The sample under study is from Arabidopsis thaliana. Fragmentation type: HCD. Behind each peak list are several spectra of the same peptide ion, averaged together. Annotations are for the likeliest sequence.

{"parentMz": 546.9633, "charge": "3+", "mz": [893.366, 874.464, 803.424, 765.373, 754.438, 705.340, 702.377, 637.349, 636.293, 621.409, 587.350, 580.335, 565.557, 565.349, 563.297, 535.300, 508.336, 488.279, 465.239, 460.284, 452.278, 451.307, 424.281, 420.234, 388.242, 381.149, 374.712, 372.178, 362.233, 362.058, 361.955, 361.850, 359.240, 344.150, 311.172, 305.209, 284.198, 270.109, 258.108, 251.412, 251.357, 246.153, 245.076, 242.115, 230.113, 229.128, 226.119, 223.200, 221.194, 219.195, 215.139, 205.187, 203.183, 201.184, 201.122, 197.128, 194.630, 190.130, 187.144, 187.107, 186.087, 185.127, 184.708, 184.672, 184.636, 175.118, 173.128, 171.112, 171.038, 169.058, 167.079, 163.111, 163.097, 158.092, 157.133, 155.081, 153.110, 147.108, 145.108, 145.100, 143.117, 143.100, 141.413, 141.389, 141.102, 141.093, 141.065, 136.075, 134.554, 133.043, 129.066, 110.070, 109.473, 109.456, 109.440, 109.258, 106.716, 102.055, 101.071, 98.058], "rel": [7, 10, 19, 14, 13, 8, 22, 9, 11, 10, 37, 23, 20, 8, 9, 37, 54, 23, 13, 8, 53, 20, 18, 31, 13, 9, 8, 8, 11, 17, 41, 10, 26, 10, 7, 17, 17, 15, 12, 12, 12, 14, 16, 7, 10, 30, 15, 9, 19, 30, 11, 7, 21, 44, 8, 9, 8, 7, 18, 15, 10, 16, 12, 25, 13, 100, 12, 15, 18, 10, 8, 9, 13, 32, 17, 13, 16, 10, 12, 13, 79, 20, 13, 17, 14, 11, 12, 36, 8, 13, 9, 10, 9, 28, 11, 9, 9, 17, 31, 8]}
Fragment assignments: 175.118 (y1 +R), 246.153 (y2 +A), 359.240 (y3 +I), 488.279 (y4 +E), 587.350 (y5 +V), 702.377 (y6 +D), 803.424 (y7 +T), 874.464 (y8 +A), 452.278 (b1 +(itraq8)-F), 580.335 (b2 +Q), 637.349 (b3 +G), 158.092 (y1-NH3), 229.128 (y2-NH3), 424.281 (a1), 344.150 (internal DVE), 101.071 (immonium Q), 102.055 (immonium E), 305.209 (tag ion)
Proposed sequence: (itraq8)-FQGQATDVEIAR - 99%
Modified residues: an iTRAQ 8-plex tag on the N-terminus; Molecular formula: C64[13C]7H115N20[15N]O23; Calculated monoisotopic mass: 1637.8680 Da; Explained intensity: 28%; From protein: ATP-dependent Clp protease proteolytic subunit-related protein 4, chloroplastic (CLPR4, Q8LB10); Residues: 223-234; Residues the ladder does not order: none